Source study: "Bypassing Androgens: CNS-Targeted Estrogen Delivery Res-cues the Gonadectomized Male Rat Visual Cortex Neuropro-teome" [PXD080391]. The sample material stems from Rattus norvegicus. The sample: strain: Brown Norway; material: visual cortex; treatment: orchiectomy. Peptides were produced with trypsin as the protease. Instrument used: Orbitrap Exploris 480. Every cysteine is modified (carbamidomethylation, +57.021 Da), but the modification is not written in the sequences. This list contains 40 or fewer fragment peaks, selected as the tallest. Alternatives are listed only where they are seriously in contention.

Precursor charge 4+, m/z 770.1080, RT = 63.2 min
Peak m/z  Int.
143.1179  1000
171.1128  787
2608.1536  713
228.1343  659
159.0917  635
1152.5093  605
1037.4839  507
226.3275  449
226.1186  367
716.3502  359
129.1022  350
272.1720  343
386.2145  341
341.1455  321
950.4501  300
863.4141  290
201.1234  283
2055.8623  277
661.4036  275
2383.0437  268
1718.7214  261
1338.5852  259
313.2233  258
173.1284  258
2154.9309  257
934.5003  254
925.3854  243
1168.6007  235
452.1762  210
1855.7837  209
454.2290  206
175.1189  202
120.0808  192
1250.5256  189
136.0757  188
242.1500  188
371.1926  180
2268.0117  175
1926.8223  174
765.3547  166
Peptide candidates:
  VAGLEPQDLVEAHGTFYTSHCVNTSCGK | fairly confident, 90%
Formula: C131H201N37O45S2; Precursor mass error: +0.3 ppm; Protein match: NAD-dependent protein deacetylase sirtuin-2 (Sirt2, Q5RJQ4); Species: Rattus norvegicus; Neutral mass: 3076.403 Da; Residues the ladder does not order: V1-A2, L4-E5, P6-Q7, G14-Y17, T18-H20, V22-K28
Ions assigned:
120.0808 → Imm-F
129.1022 → y1-H2O
136.0757 → Imm-Y
143.1179 → a2
171.1128 → b2
226.1186 → int. PQ
228.1343 → b3
242.1500 → int. AGL
341.1455 → int. PQD
371.1926 → int. AGLE
454.2290 → int. PQDL
765.3547 → y7
925.3854 → y8
1250.5256 → y11
1718.7214 → y15
1855.7837 → y16
1926.8223 → y17
2055.8623 → y18
2154.9309 → y19
2268.0117 → y20
2383.0437 → y21
2608.1536 → y23